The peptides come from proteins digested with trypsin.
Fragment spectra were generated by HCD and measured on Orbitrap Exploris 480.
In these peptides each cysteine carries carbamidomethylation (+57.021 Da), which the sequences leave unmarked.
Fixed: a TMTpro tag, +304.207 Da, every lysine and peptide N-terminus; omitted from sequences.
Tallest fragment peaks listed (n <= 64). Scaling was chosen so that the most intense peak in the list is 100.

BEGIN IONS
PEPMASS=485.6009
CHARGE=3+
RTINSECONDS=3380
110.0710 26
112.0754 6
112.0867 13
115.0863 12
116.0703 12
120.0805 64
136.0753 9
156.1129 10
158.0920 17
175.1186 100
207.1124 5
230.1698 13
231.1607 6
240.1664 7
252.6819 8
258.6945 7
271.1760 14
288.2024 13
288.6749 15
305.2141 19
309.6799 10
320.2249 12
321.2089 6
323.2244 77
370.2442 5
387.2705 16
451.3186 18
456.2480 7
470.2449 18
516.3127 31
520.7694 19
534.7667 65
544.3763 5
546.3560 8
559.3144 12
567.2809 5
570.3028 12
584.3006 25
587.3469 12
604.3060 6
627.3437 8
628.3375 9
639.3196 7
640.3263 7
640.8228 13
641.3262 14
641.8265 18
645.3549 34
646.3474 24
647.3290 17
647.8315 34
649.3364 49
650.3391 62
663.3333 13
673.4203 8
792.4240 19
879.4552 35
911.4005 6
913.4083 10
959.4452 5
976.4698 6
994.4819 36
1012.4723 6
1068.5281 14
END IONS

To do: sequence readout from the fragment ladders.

From precursor m/z 485.6009 and charge 3+, the neutral mass comes to 1453.781 Da.

y series (read from the C-terminus; start 19.018, water plus a proton):
y1 175.1186: +156.1008 = R
y2 288.2024: +113.0838 = L/I
y3 387.2705: +99.0681 = V
y4 516.3127: +129.0422 = E
y5 645.3549: +129.0422 = a mass that would fit E
y6 792.4240: +147.0691 = F
y7 879.4552: +87.0312 = S
y8 994.4819: +115.0267 = D
Remaining mass between the last y ion and MH+: 460.31 = R with the terminal +304.21

These steps get as far as RDSF<gap 129.0422>EVLR, leaving the gaps open. L stands for leucine or isoleucine, which have the same mass.

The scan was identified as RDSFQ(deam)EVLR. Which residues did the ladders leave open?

Gap 129.0422 -> Q(deam) (129.043)
Calculated mass 1453.785 Da; observed 1453.781 Da.

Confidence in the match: 99%
Peak identities:
| m/z | ion |
|---|---|
| 175.1186 | y1 |
| 534.7667 | b6^2 |
| 120.0805 | imm(F) |
| 994.4819 | y8 |
| 879.4552 | y7 |
| 645.3549 | y5 |
| 516.3127 | y4 |
| 584.3006 | b7^2 |
| 646.3474 | b3-NH3 |
| 792.4240 | y6 |
| 305.2141 | tag ion |
| 470.2449 | b5^2 |
| 158.0920 | y1-NH3 |
| 387.2705 | y3 |
| 288.6749 | b2^2 |
| 271.1760 | y2-NH3 |
| 1068.5281 | b6 |
| 288.2024 | y2 |
| 112.0867 | imm(R-NH3) |
| 559.3144 | b2-NH3 |
| 627.3437 | y5-H2O |
| 976.4698 | y8-H2O |
| 231.1607 | b1^2 |
| 370.2442 | y3-NH3 |